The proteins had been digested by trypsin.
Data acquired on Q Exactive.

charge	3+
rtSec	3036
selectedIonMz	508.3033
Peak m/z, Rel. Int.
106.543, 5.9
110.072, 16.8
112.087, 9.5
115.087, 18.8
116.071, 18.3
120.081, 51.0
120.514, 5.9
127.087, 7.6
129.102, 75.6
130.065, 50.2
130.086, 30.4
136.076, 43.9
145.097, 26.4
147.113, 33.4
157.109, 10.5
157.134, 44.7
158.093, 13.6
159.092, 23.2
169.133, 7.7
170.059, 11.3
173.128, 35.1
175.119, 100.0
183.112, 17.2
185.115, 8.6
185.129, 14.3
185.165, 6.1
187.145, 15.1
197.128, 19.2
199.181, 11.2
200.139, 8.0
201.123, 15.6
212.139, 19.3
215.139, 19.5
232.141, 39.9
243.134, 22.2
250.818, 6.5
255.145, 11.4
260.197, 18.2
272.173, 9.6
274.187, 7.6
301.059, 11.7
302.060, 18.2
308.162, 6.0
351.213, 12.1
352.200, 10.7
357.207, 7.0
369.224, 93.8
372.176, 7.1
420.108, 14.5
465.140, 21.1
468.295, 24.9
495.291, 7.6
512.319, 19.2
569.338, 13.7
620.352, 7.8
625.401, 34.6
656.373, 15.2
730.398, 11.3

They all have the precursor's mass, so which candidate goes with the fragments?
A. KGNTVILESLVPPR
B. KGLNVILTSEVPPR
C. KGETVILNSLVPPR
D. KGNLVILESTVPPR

The answer is D, KGNLVILESTVPPR.

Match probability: 99%
What each peak is: 175.12 = y1, 369.22 = y3, 625.40 = b6, 468.30 = y4, 512.32 = b5, 656.37 = y6, 569.34 = y5, 158.09 = y1-NH3, 351.21 = y3-H2O, 255.15 = y2-NH3, 352.20 = y3-NH3, 157.11 = y1-H2O, 272.17 = y2, 112.09 = immonium R-NH3, 185.12 = y3^2+, 495.29 = b5-NH3